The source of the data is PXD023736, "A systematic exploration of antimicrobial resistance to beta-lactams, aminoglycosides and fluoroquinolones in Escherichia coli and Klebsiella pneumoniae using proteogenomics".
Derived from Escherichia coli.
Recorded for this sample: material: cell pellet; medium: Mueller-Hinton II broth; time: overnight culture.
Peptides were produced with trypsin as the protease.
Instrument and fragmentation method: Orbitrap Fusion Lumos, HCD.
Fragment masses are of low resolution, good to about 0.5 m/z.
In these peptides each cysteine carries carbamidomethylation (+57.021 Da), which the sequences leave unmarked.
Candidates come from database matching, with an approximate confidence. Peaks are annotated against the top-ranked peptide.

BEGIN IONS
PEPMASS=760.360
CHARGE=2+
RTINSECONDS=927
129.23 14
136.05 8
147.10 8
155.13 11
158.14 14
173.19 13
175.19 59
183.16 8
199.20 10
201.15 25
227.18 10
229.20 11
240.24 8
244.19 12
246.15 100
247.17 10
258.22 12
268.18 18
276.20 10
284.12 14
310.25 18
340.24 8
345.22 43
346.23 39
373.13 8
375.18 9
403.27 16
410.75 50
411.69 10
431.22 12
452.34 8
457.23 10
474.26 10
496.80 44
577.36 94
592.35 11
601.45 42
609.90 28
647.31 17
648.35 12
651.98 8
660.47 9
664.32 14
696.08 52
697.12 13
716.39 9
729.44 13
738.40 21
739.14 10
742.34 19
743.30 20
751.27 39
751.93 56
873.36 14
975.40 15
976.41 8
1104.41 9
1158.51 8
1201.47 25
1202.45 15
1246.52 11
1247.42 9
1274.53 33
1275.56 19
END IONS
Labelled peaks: 158.14 -> y1-NH3; 173.19 -> a2; 175.19 -> y1; 183.16 -> b2-H2O; 201.15 -> b2; 229.20 -> y2-NH3; 246.15 -> y2; 284.12 -> b3-H2O; 375.18 -> y3; 410.75 -> y6^2; 457.23 -> y4-NH3; 474.26 -> y4; 496.80 -> y8^2; 609.90 -> y10^2; 647.31 -> y5-NH3; 660.47 -> y11^2; 664.32 -> y5; 696.08 -> y12^2; 751.27 -> prec-H2O^2; 975.40 -> y8-NH3; 976.41 -> y8-NH3 iso1; 1274.53 -> b11; 1275.56 -> b11 iso1
Sequence: EATPEGDRW[Trp->Kynurenin]VEAR (90%)
PTMs: oxidation to kynurenine on W9 | Elemental formula: C63H98N20O24 | Monoisotopic mass: 1518.7063 Da | Intensity explained: 46% | Backbone bonds with an ion: 10 of 12 | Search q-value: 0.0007